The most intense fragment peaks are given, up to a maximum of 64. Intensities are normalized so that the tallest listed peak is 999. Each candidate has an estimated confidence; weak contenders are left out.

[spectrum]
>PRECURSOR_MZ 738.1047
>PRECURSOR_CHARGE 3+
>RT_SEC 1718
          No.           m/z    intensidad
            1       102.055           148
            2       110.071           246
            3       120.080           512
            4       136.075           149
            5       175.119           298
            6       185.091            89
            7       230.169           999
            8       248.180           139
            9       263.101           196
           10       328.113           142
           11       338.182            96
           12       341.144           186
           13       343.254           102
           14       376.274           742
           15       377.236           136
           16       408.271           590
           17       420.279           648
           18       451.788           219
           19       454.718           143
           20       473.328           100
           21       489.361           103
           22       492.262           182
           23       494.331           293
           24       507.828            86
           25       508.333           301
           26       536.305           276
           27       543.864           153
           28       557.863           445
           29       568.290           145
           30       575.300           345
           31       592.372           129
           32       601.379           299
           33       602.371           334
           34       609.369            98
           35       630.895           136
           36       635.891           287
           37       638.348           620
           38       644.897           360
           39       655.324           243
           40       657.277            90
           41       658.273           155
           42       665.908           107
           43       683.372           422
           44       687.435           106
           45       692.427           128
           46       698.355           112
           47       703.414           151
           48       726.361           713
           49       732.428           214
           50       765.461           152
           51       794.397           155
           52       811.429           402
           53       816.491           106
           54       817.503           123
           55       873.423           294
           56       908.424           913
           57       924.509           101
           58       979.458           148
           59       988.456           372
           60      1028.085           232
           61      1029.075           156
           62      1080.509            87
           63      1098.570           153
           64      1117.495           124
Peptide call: [TMT6plex]-LK[TMT6plex]DSLVSSLQFC[Carbamidomethyl]K[TMT6plex]
Match probability: 0.99
Modified residues: a TMT 6/10/11-plex tag on the N-terminus, a TMT 6/10/11-plex tag on K2, carbamidomethylation on C12 and a TMT 6/10/11-plex tag on K13
Formula: C91[13C]12H173N20[15N]3O27S
Precursor error: +0.8 ppm
Share of listed intensity explained: 43%
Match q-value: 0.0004
Neutral mass: 2211.292 Da
Order not shown by the fragments: K2-D3
Peak labels: 376.27 [y1+] | 536.31 [y2+] | 683.37 [y3+] | 811.43 [y4+] | 924.51 [y5+] | 1098.57 [y7+] | 343.25 [b1+] | 408.27 [b3++] | 451.79 [b4++] | 508.33 [b5++] | 557.86 [b6++] | 601.38 [b7++] | 644.90 [b8++] | 765.46 [b10++] | 794.40 [y4-NH3+] | 592.37 [b7-H2O++] | 635.89 [b8-H2O++] | 692.43 [b9-H2O++] | 732.43 [p-NH3+++] | 120.08 [F immonium] | 230.17 [tag ion]

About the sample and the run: Organism(s): Gallus gallus. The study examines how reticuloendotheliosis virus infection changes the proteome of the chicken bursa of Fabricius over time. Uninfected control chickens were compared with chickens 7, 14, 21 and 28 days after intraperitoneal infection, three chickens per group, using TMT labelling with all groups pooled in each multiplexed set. Sample details: strain: specific-pathogen-free chicken; material: bursa of Fabricius; fraction: 5. The peptides come from proteins digested with trypsin. MS instrument: Q Exactive Plus | fragmentation: HCD.